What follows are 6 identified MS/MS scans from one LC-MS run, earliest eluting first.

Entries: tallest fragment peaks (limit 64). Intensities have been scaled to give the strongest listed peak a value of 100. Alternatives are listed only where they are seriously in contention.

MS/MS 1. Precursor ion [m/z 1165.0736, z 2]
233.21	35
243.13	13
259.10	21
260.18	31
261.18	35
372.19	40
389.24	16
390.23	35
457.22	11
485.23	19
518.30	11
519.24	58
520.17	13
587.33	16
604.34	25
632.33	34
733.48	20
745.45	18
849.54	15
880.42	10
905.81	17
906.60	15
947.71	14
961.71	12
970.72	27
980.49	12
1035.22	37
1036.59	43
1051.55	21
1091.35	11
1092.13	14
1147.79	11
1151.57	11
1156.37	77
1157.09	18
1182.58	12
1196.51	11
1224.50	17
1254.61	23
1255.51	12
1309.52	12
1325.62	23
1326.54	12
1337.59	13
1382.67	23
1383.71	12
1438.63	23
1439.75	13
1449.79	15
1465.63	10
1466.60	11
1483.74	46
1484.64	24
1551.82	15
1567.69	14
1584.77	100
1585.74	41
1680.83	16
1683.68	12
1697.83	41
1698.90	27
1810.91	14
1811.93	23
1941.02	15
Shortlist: {"FLEELLTTQCDRFSQEEIK": 0.90}
Organism: Homo sapiens
What each peak is: 260.18: y2, 389.24: y3, 518.30: y4, 733.48: y6, 880.42: y7, 1036.59: y8, 1151.57: y9, 1254.61: y10, 1382.67: y11, 1483.74: y12, 1584.77: y13, 1697.83: y14, 849.54: y14++, 1810.91: y15, 970.72: y16++, 1035.22: y17++, 261.18: b2, 390.23: b3, 519.24: b4, 632.33: b5, 745.45: b6, 947.71: b8, 1449.79: b12, 1811.93: b15, 1941.02: b16, 1465.63: y12-H2O, 1466.60: y12-NH3, 1567.69: y13-NH3, 1680.83: y14-NH3, 243.13: b2-H2O, 372.19: b3-H2O, 233.21: a2, 604.34: a5, 1156.37: precursor-H2O++, 520.17: b4 isotope, 1255.51: y10 isotope, 1383.71: y11 isotope, 1484.64: y12 isotope, 1585.74: y13 isotope, 1698.90: y14 isotope

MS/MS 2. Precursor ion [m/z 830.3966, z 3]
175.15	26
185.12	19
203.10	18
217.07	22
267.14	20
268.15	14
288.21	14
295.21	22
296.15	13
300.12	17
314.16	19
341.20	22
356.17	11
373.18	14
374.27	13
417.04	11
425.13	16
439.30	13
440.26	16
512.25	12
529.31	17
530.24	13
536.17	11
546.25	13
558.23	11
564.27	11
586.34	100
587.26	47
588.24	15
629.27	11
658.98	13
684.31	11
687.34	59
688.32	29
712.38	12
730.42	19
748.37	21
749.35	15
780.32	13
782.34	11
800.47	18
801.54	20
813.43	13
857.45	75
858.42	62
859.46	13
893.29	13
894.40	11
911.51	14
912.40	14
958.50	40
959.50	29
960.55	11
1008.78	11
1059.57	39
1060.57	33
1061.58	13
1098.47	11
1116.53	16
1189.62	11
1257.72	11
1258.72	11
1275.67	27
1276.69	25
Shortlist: {"TTEECLAYFGVSETTGLTPDQVK": 0.90}
Organism: Homo sapiens
What each peak is: 374.27: y3, 586.34: y5, 687.34: y6, 800.47: y7, 857.45: y8, 958.50: y9, 1059.57: y10, 1275.67: y12, 203.10: b2, 564.27: b5, 748.37: b7, 911.51: b8, 185.12: b2-H2O, 314.16: b3-H2O, 546.25: b5-H2O, 175.15: a2, 536.17: a5, 587.26: y5 isotope, 688.32: y6 isotope, 959.50: y9 isotope, 1060.57: y10 isotope, 1276.69: y12 isotope

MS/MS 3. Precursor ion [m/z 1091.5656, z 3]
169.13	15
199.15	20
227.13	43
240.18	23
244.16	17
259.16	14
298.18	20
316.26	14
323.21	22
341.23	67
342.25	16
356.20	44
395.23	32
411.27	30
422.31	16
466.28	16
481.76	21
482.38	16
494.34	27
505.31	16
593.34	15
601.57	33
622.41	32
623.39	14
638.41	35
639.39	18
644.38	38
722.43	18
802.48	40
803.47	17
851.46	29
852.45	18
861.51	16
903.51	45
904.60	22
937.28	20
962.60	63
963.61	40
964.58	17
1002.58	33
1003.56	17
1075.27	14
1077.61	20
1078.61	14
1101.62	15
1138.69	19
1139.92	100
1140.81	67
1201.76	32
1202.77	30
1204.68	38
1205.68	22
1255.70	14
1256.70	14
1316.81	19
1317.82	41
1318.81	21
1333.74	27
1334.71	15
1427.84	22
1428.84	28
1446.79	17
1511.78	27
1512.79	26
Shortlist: {"IIEKPEPMTVTTGNPFALECVVTGTPELSAK": 0.90}
Organism: Homo sapiens
What each peak is: 644.38: y6, 802.48: y8, 903.51: y9, 1002.58: y10, 1101.62: y11, 1204.68: y12, 1333.74: y13, 1446.79: y14, 227.13: b2, 356.20: b3, 1138.69: b10, 1511.78: b14, 466.28: b4-H2O, 1077.61: b20-H2O++, 1255.70: b24-H2O++, 199.15: a2, 803.47: y8 isotope, 904.60: y9 isotope, 1003.56: y10 isotope, 1205.68: y12 isotope, 1334.71: y13 isotope, 1512.79: b14 isotope

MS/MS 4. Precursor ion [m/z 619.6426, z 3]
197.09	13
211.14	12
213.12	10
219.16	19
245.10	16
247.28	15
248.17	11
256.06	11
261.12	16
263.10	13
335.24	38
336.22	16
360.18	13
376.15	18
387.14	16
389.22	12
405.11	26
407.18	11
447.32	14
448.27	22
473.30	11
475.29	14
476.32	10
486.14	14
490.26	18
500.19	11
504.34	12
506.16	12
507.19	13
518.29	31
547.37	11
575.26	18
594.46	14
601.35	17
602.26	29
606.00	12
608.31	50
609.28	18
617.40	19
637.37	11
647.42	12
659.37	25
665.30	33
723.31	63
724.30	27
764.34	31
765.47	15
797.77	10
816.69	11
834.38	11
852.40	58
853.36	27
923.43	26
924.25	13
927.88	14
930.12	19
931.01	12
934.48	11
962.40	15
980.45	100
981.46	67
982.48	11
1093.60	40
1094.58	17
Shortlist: {"AAFDIFVLGAEDGCISTK": 0.90}
Organism: Homo sapiens
What each peak is: 248.17: y2, 335.24: y3, 448.27: y4, 608.31: y6, 723.31: y7, 852.40: y8, 923.43: y9, 980.45: y10, 1093.60: y11, 547.37: y11++, 405.11: b4, 518.29: b5, 665.30: b6, 764.34: b7, 934.48: b9, 834.38: y8-H2O, 387.14: b4-H2O, 637.37: a6, 609.28: y6 isotope, 724.30: y7 isotope, 765.47: b7 isotope, 853.36: y8 isotope, 924.25: y9 isotope, 981.46: y10 isotope, 1094.58: y11 isotope

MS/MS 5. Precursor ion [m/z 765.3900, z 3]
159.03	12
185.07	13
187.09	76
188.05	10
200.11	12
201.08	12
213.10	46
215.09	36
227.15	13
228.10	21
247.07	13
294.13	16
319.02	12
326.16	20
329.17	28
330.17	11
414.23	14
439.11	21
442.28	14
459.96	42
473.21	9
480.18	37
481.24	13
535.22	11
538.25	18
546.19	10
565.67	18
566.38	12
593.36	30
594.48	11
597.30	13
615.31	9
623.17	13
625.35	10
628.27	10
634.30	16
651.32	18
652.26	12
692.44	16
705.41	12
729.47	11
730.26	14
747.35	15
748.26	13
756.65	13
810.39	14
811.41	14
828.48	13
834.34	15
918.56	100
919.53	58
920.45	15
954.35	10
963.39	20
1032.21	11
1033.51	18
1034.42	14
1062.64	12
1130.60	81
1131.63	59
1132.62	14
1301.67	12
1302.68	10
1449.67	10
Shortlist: {"TLNLTCTVFGNPDPEVIWFK": 0.90}
Organism: Homo sapiens
What each peak is: 294.13: y2, 480.18: y3, 593.36: y4, 692.44: y5, 918.56: y7, 459.96: y7++, 1033.51: y8, 1130.60: y9, 1301.67: y11, 651.32: y11++, 215.09: b2, 329.17: b3, 442.28: b4, 747.35: b7, 628.27: b6-H2O, 828.48: b8-H2O, 187.09: a2, 414.23: a4, 159.03: imm W, 481.24: y3 isotope, 594.48: y4 isotope, 919.53: y7 isotope, 1034.42: y8 isotope, 1131.63: y9 isotope, 1302.68: y11 isotope

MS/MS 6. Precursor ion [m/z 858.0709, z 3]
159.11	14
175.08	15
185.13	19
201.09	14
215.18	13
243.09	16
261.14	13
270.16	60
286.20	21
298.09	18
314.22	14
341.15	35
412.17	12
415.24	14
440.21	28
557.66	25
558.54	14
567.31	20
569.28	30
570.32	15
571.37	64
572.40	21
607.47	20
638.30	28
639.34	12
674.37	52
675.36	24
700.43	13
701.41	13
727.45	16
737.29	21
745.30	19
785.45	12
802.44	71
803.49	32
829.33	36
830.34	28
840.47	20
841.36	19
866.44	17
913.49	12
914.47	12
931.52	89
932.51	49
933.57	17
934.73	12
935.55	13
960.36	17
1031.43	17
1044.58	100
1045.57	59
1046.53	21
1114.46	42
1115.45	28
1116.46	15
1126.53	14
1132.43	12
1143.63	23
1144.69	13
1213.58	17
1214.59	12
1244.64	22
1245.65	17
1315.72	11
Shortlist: {"[-17.0265]-QWPGDAVEMEMATVLEQCPSIVR": 0.90}
Organism: Homo sapiens
What each peak is: 175.08: y1, 571.37: y5, 286.20: y5++, 674.37: y6, 802.44: y7, 931.52: y8, 1044.58: y9, 1143.63: y10, 1244.64: y11, 1315.72: y12, 298.09: b2, 567.31: b5, 638.30: b6, 737.29: b7, 866.44: b8, 1126.53: b10, 785.45: y7-NH3, 913.49: y8-H2O, 270.16: a2, 159.11: imm W, 572.40: y5 isotope, 639.34: b6 isotope, 675.36: y6 isotope, 803.49: y7 isotope, 932.51: y8 isotope, 1045.57: y9 isotope, 1144.69: y10 isotope, 1245.65: y11 isotope

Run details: The sample material stems from Homo sapiens. Label-free proteomic profiling of healthy human skeletal muscle biopsies from two groups, to describe molecular differences in muscle under physiological conditions. The proteomes of the two groups were compared as part of a combined morphological, transcriptomic and proteomic study. Sample conditions: material: skeletal muscle biopsy; clinical group: healthy (no neuromuscular disorder); extract: whole tissue protein lysate, tryptic digest. Peptides were produced with trypsin as the protease. Instrument = Orbitrap Fusion Lumos; fragmentation = HCD. Fragment tolerance: 0.5 m/z.